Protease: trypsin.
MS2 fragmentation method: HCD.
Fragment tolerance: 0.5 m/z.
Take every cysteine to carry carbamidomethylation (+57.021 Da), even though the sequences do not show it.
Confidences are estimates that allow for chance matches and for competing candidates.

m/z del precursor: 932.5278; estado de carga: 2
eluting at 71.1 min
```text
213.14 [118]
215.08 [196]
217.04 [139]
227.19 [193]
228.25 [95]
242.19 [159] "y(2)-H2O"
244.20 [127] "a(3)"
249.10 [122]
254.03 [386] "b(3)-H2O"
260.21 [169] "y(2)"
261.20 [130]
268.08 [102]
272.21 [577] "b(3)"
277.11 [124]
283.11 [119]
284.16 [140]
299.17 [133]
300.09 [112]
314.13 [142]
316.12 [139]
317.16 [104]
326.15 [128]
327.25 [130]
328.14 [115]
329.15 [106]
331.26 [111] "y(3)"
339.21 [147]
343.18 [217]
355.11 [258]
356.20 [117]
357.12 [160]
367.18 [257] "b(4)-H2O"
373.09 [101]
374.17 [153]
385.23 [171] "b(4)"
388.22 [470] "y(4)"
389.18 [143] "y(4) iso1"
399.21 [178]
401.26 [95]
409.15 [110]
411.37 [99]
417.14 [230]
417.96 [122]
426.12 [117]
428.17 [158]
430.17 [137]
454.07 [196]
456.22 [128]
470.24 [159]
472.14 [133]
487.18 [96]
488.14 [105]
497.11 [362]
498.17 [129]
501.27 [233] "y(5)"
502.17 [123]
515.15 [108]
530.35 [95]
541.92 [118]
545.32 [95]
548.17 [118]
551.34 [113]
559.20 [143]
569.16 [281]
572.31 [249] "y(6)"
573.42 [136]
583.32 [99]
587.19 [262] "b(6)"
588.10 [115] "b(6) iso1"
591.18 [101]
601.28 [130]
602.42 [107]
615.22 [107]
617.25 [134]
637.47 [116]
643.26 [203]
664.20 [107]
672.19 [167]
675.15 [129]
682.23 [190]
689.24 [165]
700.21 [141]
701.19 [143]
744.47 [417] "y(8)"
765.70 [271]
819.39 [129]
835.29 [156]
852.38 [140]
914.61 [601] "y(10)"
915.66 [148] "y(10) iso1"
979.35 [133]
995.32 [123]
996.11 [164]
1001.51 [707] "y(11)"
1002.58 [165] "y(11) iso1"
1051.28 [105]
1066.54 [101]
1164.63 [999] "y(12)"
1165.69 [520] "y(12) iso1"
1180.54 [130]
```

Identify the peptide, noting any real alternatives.
VATLSDIYSGITAAIGALK
Estimated confidence: 0.99

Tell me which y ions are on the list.
y2, y3, y4, y5, y6, y8, y10, y11 and y12.